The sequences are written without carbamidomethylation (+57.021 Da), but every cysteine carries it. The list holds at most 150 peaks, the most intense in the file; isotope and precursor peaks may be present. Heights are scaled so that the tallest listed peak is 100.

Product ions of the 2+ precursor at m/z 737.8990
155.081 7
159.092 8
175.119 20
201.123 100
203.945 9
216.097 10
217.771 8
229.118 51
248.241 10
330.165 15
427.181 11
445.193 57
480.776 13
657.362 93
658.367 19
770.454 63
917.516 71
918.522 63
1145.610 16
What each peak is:
175.119	y1+ +R
657.362	y7+
770.454	y8+ +L
917.516	y9+ +F
229.118	b2+ +DI
330.165	b3+ +T
445.193	b4+ +D
427.181	b4-H2O+
201.123	a2+
155.081	int GP
216.097	int GTG
658.367	y7+ iso1
918.522	y9+ iso1
Candidates, best first:
- DITDIFLGTGLGPR	99%
Mods: none
Chemical formula: C66H107N17O21
Monoisotopic mass: 1473.7827 Da
Mass error: +0.5 ppm
Share of listed intensity explained: 90%
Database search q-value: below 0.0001
Protein: Chromosome partition protein Smc (smc, Q9I3I6)
Protein positions: 126-139

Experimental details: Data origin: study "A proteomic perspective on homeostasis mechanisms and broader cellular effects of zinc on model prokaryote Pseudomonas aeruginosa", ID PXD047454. Sample: Pseudomonas aeruginosa PAO1. Recorded for this sample: material: cells; medium: M9 minimal medium; time: 16 h (mid-log phase). The proteins had been digested by trypsin. The instrument in this experiment was Q Exactive.